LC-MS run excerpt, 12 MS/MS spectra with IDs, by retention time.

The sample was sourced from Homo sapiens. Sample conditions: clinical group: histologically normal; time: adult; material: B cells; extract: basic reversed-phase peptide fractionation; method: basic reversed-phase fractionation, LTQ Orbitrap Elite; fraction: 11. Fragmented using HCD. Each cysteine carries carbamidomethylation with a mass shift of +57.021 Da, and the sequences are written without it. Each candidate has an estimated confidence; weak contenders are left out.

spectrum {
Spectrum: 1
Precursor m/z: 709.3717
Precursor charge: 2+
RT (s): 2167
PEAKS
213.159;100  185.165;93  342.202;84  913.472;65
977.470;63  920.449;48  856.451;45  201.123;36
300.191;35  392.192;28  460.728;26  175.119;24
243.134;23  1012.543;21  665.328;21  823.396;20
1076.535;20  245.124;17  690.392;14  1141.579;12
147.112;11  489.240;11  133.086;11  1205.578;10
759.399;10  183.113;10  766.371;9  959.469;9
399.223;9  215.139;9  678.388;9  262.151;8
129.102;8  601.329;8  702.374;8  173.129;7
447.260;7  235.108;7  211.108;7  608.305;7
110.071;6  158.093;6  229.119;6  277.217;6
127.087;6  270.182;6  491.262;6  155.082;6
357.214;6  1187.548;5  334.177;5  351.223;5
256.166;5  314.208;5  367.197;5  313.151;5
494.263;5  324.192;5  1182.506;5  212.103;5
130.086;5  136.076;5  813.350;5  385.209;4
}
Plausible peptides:
- VLEVGPGTGNM(ox)TVK	0.99
Modified residues: oxidation on M11
Molecular formula: C60H104N16O21S
Precursor error: +0.4 ppm
Assigned peaks: {"b2": 213.159, "a2": 185.165, "b3": 342.202, "y10-CH4SO": 913.472, "y10": 977.470, "y9": 920.449, "y9-CH4SO": 856.451, "internal-TV": 201.123, "y9(2+)": 460.728, "internal-LE": 243.134, "y11-CH4SO": 1012.543, "y6": 665.328, "y8": 823.396, "y11": 1076.535, "y12-CH4SO": 1141.579, "y1": 147.112, "y10(2+)": 489.240, "y12": 1205.578, "y8-CH4SO": 759.399, "internal-TV-H2O": 183.113, "y7": 766.371, "y10-H2O": 959.469, "internal-LEVG": 399.223, "internal-LE-CO": 215.139, "y1-H2O": 129.102, "y6-CH4SO": 601.329, "y7-CH4SO": 702.374, "internal-TV-CO": 173.129, "internal-EV-H2O": 211.108, "y5": 608.305, "internal-EV": 229.119, "internal-GP-CO": 127.087, "internal-GP": 155.082, "a3": 314.208, "internal-GPGT": 313.151, "y4": 494.263, "b3-H2O": 324.192, "internal-GPG": 212.103, "y1-NH3": 130.086}

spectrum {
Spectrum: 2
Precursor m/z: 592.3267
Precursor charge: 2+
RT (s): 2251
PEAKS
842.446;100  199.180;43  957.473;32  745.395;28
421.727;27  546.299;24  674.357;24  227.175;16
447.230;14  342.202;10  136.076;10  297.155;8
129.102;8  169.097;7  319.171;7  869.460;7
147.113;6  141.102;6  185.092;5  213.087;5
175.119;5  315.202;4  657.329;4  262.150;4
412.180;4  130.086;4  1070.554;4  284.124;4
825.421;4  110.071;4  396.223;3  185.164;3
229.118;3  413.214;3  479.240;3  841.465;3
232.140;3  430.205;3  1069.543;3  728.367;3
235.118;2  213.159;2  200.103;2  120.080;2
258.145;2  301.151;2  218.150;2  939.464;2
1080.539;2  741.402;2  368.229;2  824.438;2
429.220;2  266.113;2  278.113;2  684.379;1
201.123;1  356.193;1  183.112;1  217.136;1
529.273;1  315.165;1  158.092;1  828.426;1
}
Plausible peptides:
- LLDPAQVQSGR	0.99
Modified residues: none
Molecular formula: C50H86N16O17
Precursor error: +2.7 ppm
Assigned peaks: {"y8": 842.446, "a2": 199.180, "y9": 957.473, "y7": 745.395, "y8(2+)": 421.727, "y5": 546.299, "y6": 674.357, "b2": 227.175, "y4": 447.230, "b3": 342.202, "internal-PAQ": 297.155, "internal-PA": 169.097, "y3": 319.171, "internal-PA-CO": 141.102, "internal-DP-CO": 185.092, "internal-DP": 213.087, "y1": 175.119, "y6-NH3": 657.329, "internal-DPAQ": 412.180, "y10": 1070.554, "internal-DPA": 284.124, "y8-NH3": 825.421, "internal-PAQV": 396.223, "internal-LD": 229.118, "y8-NH3(2+)": 413.214, "y9(2+)": 479.240, "y2": 232.140, "y4-NH3": 430.205, "y7-NH3": 728.367, "internal-AQ": 200.103, "y9-H2O": 939.464, "y8-H2O": 824.438, "y4-H2O": 429.220, "internal-LD-CO": 201.123, "internal-QVQ": 356.193, "y5-NH3": 529.273, "internal-VQS": 315.165, "y1-NH3": 158.092}

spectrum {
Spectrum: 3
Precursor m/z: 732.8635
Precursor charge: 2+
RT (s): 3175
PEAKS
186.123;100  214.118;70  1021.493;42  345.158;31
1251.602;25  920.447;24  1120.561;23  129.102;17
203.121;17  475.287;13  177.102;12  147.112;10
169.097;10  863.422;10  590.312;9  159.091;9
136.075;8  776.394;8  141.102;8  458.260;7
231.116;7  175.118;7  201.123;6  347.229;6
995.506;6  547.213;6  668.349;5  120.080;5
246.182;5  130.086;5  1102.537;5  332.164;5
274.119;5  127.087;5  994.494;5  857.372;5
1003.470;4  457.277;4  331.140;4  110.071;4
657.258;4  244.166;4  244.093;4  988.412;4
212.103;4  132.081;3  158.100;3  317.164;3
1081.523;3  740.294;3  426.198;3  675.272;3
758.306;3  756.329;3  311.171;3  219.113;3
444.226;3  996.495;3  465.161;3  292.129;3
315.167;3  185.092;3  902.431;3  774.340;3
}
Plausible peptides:
- NVMVTGSWDQTVK	0.99
Modified residues: none
Molecular formula: C63H101N17O21S
Precursor error: +3.1 ppm
Assigned peaks: {"a2": 186.123, "b2": 214.118, "y9": 1021.493, "b3": 345.158, "y11": 1251.602, "y8": 920.447, "y10": 1120.561, "y1-H2O": 129.102, "internal-VM-CO": 203.121, "y4": 475.287, "y1": 147.112, "y7": 863.422, "y5": 590.312, "Imm-W": 159.091, "y6": 776.394, "y4-NH3": 458.260, "internal-VM": 231.116, "internal-VT": 201.123, "y3": 347.229, "y2": 246.182, "y1-NH3": 130.086, "internal-MVT": 332.164, "internal-SW": 274.119, "y4-H2O": 457.277, "internal-GSW": 331.140, "internal-DQ": 244.093, "a3": 317.164, "b4": 444.226, "y8-H2O": 902.431}

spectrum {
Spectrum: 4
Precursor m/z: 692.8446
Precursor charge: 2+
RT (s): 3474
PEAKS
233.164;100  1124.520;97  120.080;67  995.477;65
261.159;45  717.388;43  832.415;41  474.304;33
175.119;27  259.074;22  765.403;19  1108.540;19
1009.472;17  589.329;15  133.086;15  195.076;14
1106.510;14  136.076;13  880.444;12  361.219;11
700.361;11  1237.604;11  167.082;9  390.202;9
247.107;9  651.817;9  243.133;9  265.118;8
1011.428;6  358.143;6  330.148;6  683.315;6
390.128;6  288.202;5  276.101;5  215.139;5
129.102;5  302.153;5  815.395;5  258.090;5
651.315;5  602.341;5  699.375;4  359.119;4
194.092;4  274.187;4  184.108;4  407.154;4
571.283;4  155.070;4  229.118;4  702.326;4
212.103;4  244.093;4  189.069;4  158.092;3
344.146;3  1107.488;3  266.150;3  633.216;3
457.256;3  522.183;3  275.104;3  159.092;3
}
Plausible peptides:
- FLEYDQDLSVR	0.90
Modified residues: none
Molecular formula: C62H93N15O21
Precursor error: +5.5 ppm
Assigned peaks: {"a2": 233.164, "y9": 1124.520, "Imm-F": 120.080, "y8": 995.477, "b2": 261.159, "y6": 717.388, "y7": 832.415, "y4": 474.304, "y1": 175.119, "y5": 589.329, "y9-H2O": 1106.510, "Imm-Y": 136.076, "y3": 361.219, "y6-NH3": 700.361, "y10": 1237.604, "b3": 390.202, "internal-LE": 243.133, "internal-LE-CO": 215.139, "y7-NH3": 815.395, "y6-H2O": 699.375, "internal-DQD": 359.119, "y2": 274.187, "internal-YDQ": 407.154, "internal-DL": 229.118, "internal-DQ": 244.093, "y1-NH3": 158.092, "y9-NH3": 1107.488, "internal-YDQD": 522.183}

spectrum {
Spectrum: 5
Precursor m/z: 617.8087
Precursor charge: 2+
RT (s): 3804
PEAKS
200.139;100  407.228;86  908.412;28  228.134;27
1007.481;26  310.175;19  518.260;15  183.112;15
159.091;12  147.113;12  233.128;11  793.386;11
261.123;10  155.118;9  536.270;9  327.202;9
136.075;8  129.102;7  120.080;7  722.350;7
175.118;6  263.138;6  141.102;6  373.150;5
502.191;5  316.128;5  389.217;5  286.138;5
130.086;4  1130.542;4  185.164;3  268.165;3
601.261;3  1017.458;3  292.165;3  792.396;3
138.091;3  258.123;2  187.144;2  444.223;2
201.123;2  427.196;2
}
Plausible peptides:
- NLVDAWEPYK	0.99
Modified residues: none
Molecular formula: C58H83N13O17
Precursor error: -0.1 ppm
Assigned peaks: {"a2": 200.139, "y3": 407.228, "y7": 908.412, "b2": 228.134, "y8": 1007.481, "y2": 310.175, "y4-H2O": 518.260, "Imm-W": 159.091, "y1": 147.113, "internal-PY-CO": 233.128, "y6": 793.386, "internal-PY": 261.123, "y4": 536.270, "b3": 327.202, "Imm-Y": 136.075, "y1-H2O": 129.102, "y5": 722.350, "internal-DAW": 373.150, "internal-DAWE": 502.191, "internal-WE": 316.128, "y3-H2O": 389.217, "internal-VDA": 286.138, "y1-NH3": 130.086, "y2-H2O": 292.165, "internal-AW": 258.123}

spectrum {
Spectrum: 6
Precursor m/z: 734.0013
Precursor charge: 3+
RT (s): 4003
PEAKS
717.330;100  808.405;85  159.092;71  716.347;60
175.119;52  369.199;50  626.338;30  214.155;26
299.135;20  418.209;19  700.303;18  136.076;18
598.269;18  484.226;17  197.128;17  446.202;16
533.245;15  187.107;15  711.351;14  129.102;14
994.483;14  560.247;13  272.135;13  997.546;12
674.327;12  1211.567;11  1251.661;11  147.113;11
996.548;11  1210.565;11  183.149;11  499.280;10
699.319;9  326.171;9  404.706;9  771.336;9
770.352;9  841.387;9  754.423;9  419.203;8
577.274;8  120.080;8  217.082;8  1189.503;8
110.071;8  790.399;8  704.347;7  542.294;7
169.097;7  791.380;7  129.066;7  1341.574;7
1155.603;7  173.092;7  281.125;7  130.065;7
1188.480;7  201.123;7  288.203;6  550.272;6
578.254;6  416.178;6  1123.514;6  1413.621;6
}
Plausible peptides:
- QITAENMAMSEWPLNN(deam)GHR	0.99
Modified residues: deamidation on N16
Molecular formula: C92H142N28O31S2
Precursor error: -0.8 ppm
Assigned peaks: {"y7": 808.405, "Imm-W": 159.092, "y1": 175.119, "y3": 369.199, "a2": 214.155, "y5": 598.269, "y4": 484.226, "y6": 711.351, "y8": 994.483, "y10 M+1": 1211.567, "y10": 1210.565, "b3-NH3": 326.171, "y7(2+)": 404.706, "b7-NH3": 771.336, "b7-H2O": 770.352, "b8-H2O": 841.387, "internal-SE": 217.082, "Imm-H": 110.071, "y7-NH3": 791.380, "internal-TA": 173.092, "internal-TAEN": 416.178}

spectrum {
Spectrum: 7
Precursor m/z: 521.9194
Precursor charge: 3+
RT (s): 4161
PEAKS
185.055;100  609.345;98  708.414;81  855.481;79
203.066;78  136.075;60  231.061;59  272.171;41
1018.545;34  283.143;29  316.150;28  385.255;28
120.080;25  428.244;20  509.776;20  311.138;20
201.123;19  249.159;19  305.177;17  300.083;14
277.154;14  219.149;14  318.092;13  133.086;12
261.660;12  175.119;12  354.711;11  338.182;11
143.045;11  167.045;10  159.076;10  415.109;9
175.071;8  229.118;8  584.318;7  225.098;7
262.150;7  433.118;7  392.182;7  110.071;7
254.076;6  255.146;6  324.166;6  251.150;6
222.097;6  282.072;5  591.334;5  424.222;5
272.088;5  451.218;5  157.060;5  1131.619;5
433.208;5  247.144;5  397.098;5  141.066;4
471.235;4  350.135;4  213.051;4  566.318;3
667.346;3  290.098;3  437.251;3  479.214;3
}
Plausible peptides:
- DDSDLYFVSHLPR	0.99
Modified residues: none
Molecular formula: C70H102N18O23
Precursor error: -0.1 ppm
Assigned peaks: {"y5": 609.345, "y6": 708.414, "y7": 855.481, "a2": 203.066, "Imm-Y": 136.075, "b2": 231.061, "y2": 272.171, "y8": 1018.545, "internal-YF-CO": 283.143, "internal-SDL": 316.150, "y3": 385.255, "Imm-F": 120.080, "y7(2+)": 428.244, "y8(2+)": 509.776, "internal-YF": 311.138, "internal-DL-CO": 201.123, "internal-LY-CO": 249.159, "y5(2+)": 305.177, "b3-H2O": 300.083, "internal-LY": 277.154, "internal-FV-CO": 219.149, "b3": 318.092, "y4(2+)": 261.660, "y1": 175.119, "y6(2+)": 354.711, "internal-SHL": 338.182, "b4-H2O": 415.109, "internal-DL": 229.118, "internal-SH": 225.098, "b4": 433.118, "internal-DLY": 392.182, "Imm-H": 110.071, "y2-NH3": 255.146, "internal-VSH": 324.166, "internal-HL": 251.150, "y5-H2O": 591.334, "internal-LYF": 424.222, "y9": 1131.619, "internal-FV": 247.144, "internal-FVSH": 471.235, "b2-H2O": 213.051, "y9(2+)": 566.318, "y11(2+)": 667.346, "a3": 290.098, "internal-VSHL": 437.251, "internal-SDLY": 479.214}

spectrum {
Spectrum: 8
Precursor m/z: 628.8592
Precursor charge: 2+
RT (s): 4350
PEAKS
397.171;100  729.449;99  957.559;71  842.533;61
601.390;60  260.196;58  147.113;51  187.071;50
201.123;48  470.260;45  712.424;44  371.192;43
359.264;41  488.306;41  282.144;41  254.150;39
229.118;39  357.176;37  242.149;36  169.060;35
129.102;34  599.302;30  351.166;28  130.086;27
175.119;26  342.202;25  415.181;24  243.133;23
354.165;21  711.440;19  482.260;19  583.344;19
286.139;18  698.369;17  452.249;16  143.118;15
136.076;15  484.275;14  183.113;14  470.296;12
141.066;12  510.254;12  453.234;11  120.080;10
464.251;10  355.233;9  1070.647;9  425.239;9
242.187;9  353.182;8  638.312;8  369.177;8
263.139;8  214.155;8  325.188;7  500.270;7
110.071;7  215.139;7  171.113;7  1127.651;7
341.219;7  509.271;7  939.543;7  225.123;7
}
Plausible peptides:
- EGLDIQLEVLK	0.99
Modified residues: none
Molecular formula: C56H97N13O19
Precursor error: +1.2 ppm
Assigned peaks: {"b4-H2O": 397.171, "y6": 729.449, "y8": 957.559, "y7": 842.533, "y5": 601.390, "y2": 260.196, "y1": 147.113, "b2": 187.071, "internal-LD-CO": 201.123, "internal-LDIQ": 470.260, "y6-NH3": 712.424, "internal-QLE": 371.192, "y3": 359.264, "y4": 488.306, "b3-H2O": 282.144, "internal-LD": 229.118, "internal-DIQ": 357.176, "internal-IQ": 242.149, "b2-H2O": 169.060, "y1-H2O": 129.102, "y1-NH3": 130.086, "internal-LDI": 342.202, "b4": 415.181, "internal-LE": 243.133, "y6-H2O": 711.440, "internal-GLD": 286.139, "internal-GL-CO": 143.118, "internal-IQLE": 484.275, "y4-H2O": 470.296, "b5-H2O": 510.254, "internal-IQL": 355.233, "y9": 1070.647, "y2-H2O": 242.187, "internal-QLE-H2O": 353.182, "b6-H2O": 638.312, "internal-IQ-CO": 214.155, "internal-LE-CO": 215.139, "internal-GL": 171.113, "y8-H2O": 939.543, "internal-LE-H2O": 225.123}

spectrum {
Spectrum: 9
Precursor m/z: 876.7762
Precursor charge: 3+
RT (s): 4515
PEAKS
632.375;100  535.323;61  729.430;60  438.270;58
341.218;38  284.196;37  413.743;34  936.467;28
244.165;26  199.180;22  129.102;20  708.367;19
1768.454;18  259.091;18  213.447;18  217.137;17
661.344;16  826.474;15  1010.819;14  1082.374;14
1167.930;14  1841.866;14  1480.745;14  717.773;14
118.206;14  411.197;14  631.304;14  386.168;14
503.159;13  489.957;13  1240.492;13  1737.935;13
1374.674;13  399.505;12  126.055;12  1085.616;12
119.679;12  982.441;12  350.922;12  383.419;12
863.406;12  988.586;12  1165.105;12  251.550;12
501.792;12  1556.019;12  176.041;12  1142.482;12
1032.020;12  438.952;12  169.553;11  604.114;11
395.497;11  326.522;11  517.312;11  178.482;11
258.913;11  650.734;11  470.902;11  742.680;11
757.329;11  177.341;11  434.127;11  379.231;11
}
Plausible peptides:
- LLGVDLGSMDEEEEIATPPPPPPPK	0.90
Modified residues: none
Molecular formula: C117H186N26O40S
Precursor error: +1.0 ppm
Assigned peaks: {"y6": 632.375, "y5": 535.323, "y7": 729.430, "y4": 438.270, "y3": 341.218, "b3": 284.196, "y8(2+)": 413.743, "y2": 244.165, "a2": 199.180, "y1-H2O": 129.102, "internal-EE": 259.091, "y8": 826.474, "internal-DEEE": 503.159, "y16-NH3(2+)": 863.406}

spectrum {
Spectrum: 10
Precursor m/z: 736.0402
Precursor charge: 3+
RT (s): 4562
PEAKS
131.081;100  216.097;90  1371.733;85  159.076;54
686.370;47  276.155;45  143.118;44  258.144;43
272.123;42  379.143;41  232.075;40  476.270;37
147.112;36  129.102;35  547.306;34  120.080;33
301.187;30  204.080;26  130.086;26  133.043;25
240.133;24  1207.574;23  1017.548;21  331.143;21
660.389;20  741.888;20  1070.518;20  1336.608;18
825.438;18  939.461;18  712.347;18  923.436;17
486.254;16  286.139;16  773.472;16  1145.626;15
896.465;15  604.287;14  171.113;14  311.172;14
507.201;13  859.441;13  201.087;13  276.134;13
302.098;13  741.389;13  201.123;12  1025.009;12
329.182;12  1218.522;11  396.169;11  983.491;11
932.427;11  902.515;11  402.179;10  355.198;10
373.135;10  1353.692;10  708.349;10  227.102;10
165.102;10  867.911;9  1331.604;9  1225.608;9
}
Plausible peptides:
- SAGLCAFQPEKDELLASLEK	0.99
Modified residues: only the fixed ones
Molecular formula: C96H156N24O33S
Precursor error: +0.0 ppm
Assigned peaks: {"a2": 131.081, "b3": 216.097, "y12": 1371.733, "b2": 159.076, "y12(2+)": 686.370, "y2": 276.155, "internal-GL-CO": 143.118, "y2-H2O": 258.144, "internal-CAF": 379.143, "internal-CA": 232.075, "y4": 476.270, "y1": 147.112, "y1-H2O": 129.102, "y5": 547.306, "Imm-F": 120.080, "a4": 301.187, "internal-CA-CO": 204.080, "y1-NH3": 130.086, "Imm-C(cam)": 133.043, "y9": 1017.548, "internal-GLC": 331.143, "y6": 660.389, "y13-NH3(2+)": 741.888, "y16(2+)": 939.461, "internal-PEKDEL": 712.347, "internal-KDEL": 486.254, "y7": 773.472, "internal-GL": 171.113, "b4-H2O": 311.172, "internal-CAFQ": 507.201, "internal-FQ": 276.134, "y13-H2O(2+)": 741.389, "internal-SL": 201.123, "b4": 329.182, "b9": 932.427, "y8": 902.515, "internal-AGLC": 402.179, "internal-PEK": 355.198, "internal-PE": 227.102}

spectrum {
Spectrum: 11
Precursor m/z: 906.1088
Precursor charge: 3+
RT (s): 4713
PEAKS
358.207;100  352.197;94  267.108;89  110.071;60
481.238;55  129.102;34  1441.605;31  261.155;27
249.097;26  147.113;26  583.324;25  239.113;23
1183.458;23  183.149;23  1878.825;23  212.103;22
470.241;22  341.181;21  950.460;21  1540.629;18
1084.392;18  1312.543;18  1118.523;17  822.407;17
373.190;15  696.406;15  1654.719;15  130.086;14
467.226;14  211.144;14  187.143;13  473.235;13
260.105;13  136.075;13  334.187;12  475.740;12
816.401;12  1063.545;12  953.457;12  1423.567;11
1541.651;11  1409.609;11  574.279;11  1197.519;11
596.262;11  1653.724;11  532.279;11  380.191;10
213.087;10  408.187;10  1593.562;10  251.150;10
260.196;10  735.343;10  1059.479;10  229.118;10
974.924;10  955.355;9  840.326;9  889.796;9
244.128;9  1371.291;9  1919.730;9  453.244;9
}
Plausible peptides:
- TLHEPIMQLLVEDEDHLETDPNK	0.99
Modified residues: none
Molecular formula: C117H186N30O42S
Precursor error: -0.6 ppm
Assigned peaks: {"y3": 358.207, "b3": 352.197, "internal-HE": 267.108, "Imm-H": 110.071, "b4": 481.238, "y1-H2O": 129.102, "y12": 1441.605, "y2": 261.155, "internal-HE-H2O": 249.097, "y1": 147.113, "internal-PIMQL": 583.324, "internal-HE-CO": 239.113, "internal-PI-CO": 183.149, "internal-PN": 212.103, "internal-PIMQ": 470.241, "y3-NH3": 341.181, "b8": 950.460, "y11": 1312.543, "y19(2+)": 1118.523, "b7": 822.407, "internal-IMQ": 373.190, "internal-PIMQLL": 696.406, "y14 M+1": 1654.719, "y1-NH3": 130.086, "b8-NH3(2+)": 467.226, "internal-PI": 211.144, "a2": 187.143, "y4": 473.235, "internal-MQ": 260.105, "b3-H2O": 334.187, "b8(2+)": 475.740, "y7": 816.401, "b9": 1063.545, "y8": 953.457, "y12-H2O": 1423.567, "y5": 574.279, "y10": 1197.519, "y14": 1653.724, "b9(2+)": 532.279, "internal-LHE": 380.191, "internal-DP": 213.087, "internal-LH": 251.150, "internal-VE": 229.118, "y2-NH3": 244.128, "a4": 453.244}

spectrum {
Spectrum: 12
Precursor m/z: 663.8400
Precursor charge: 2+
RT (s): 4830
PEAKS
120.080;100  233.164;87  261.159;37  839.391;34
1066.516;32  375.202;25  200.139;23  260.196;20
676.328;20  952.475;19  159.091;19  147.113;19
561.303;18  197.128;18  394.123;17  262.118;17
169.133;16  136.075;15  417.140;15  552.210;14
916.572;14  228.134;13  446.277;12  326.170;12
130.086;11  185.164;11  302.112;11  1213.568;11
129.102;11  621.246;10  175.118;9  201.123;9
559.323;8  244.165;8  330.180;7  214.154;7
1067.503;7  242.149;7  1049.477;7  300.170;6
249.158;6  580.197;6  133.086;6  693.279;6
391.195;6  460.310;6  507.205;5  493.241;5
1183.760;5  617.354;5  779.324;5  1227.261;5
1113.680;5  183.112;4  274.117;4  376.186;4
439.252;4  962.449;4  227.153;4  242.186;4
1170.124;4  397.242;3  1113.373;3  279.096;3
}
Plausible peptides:
- LFNLYDDWLK	0.99
Modified residues: none
Molecular formula: C65H91N13O17
Precursor error: -0.1 ppm
Assigned peaks: {"Imm-F": 120.080, "a2": 233.164, "b2": 261.159, "y6": 839.391, "y8": 1066.516, "b3": 375.202, "internal-NL-CO": 200.139, "y2": 260.196, "y5": 676.328, "y7": 952.475, "Imm-W": 159.091, "y1": 147.113, "y4": 561.303, "internal-YDD": 394.123, "internal-FN": 262.118, "Imm-Y": 136.075, "internal-DDW": 417.140, "internal-NL": 228.134, "y3": 446.277, "y1-NH3": 130.086, "internal-DW": 302.112, "y1-H2O": 129.102, "b8-H2O": 1049.477, "internal-WL": 300.170, "internal-NLY": 391.195, "internal-LYDD": 507.205, "internal-DW-CO": 274.117, "y2-H2O": 242.186, "internal-YD": 279.096}